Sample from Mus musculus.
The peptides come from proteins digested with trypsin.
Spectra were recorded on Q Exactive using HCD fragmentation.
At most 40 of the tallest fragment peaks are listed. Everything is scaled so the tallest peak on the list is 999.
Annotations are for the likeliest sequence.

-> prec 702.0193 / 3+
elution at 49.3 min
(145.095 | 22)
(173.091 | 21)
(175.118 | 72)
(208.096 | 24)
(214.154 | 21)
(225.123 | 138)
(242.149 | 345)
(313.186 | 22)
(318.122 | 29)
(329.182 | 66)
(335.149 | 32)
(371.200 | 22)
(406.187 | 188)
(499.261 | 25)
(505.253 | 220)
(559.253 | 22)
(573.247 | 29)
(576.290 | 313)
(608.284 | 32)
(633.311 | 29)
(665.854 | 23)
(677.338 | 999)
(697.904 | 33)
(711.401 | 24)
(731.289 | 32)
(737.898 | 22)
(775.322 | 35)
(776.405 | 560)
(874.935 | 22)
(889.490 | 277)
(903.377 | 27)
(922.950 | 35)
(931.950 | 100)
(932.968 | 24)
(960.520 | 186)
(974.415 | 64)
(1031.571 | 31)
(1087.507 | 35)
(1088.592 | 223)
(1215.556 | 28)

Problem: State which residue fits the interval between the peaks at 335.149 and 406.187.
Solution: That is a gap of 71.038, so it matches alanine (A) (residue mass 71.037).

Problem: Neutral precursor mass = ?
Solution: 2103.036 Da [(m/z − 1.00728) × 3].

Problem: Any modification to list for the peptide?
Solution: Yes, modified as follows: a diglycine remnant of ubiquitin on K9 and carbamidomethylation on C19.

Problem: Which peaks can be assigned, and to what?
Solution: 677.338 [y6], 776.405 [y7], 242.149 [b2], 576.290 [y5], 889.490 [y8], 1088.592 [y11], 505.253 [y4], 406.187 [y3], 960.520 [y9], 225.123 [b2-NH3], 931.950 [y18++], 175.118 [y1], 329.182 [b3], 922.950 [y18-H2O++], 335.149 [y2], 608.284 [b12++], 1031.571 [y10], 573.247 [b5], 318.122 [y2-NH3], 1215.556 [b12], 371.200 [K(gg)GA internal], 145.095 [TA-CO internal], 737.898 [y14++], 313.186 [GAAL internal], 214.154 [a2], 173.091 [TA internal]

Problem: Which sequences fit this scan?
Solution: LQSEDGSGK(gg)GAALVTAVAC(cam)R [99%]

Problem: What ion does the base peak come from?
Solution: The annotation at m/z 677.338 is y6, which stands for the last 6 residues (TAVACR), charge 1+.

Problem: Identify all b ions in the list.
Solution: b2, b3, b5 and b12.

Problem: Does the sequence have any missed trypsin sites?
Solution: Count: 0.

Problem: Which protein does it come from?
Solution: Hexokinase-3 (Hk3, Q3TRM8), residues 896 to 915.